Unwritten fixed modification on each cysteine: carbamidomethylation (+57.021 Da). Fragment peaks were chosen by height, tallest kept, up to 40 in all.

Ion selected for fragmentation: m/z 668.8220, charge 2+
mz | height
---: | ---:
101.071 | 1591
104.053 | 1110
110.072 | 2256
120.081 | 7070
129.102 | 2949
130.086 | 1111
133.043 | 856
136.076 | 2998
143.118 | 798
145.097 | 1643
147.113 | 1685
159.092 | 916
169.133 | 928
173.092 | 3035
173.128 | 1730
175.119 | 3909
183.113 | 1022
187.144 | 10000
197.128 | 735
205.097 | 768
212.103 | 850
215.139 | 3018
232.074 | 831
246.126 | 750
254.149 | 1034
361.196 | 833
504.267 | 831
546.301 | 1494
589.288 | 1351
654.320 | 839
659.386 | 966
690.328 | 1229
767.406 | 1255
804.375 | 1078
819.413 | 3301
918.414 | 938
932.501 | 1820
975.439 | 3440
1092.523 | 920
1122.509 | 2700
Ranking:
#1 TLFGNNTNNWR | 99%
Modifications: none; Formula: C58H85N19O18; Bond coverage: 8 of 10; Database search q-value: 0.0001; Protein: KapG protein (NCU06578, Q7S8N6); Residues: 434-444; Organism: Neurospora crassa
Interpreted peaks:
120.081  F immonium
159.092  W immonium
175.119  y1
187.144  a2
197.128  b2-H2O
205.097  internal FG
215.139  b2
361.196  y2
589.288  y4
690.328  y5
804.375  y6
918.414  y7
975.439  y8
1122.509  y9

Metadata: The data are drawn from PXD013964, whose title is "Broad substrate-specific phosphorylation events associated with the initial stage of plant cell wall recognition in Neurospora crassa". The material is from Neurospora crassa. Enzyme: trypsin. Spectrometer: Q Exactive.